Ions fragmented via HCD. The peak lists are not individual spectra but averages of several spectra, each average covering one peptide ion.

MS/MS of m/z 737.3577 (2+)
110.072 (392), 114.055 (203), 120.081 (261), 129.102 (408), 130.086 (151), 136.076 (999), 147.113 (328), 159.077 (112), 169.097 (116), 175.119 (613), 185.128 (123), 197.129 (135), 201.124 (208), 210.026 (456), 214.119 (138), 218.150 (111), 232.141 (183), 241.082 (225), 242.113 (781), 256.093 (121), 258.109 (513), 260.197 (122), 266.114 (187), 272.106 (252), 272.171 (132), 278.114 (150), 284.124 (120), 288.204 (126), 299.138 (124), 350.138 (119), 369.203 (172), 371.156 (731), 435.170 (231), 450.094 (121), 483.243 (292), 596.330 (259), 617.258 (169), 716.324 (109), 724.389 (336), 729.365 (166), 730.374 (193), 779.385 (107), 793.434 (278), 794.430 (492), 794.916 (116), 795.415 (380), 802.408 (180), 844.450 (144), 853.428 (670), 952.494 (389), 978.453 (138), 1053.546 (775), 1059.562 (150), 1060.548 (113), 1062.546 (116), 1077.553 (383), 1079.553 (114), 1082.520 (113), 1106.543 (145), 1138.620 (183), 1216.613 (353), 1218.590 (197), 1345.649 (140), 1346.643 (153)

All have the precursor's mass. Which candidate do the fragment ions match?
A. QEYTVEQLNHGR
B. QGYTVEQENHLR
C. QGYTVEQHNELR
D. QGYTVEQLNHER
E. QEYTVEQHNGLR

QEYTVEQLNHGR, listed as A. Ion matches (b and y): 12 for A, 3 for B, 3 for C, 2 for D and 10 for E.

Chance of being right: 0.99
Assigned peaks:
175.12,y1
232.14,y2
369.20,y3
483.24,y4
596.33,y5
724.39,y6
853.43,y7
952.49,y8
1053.55,y9
1216.61,y10
1345.65,y11
258.11,b2
241.08,b2-NH3
110.07,immonium H
136.08,immonium Y
1346.64,y11 isotope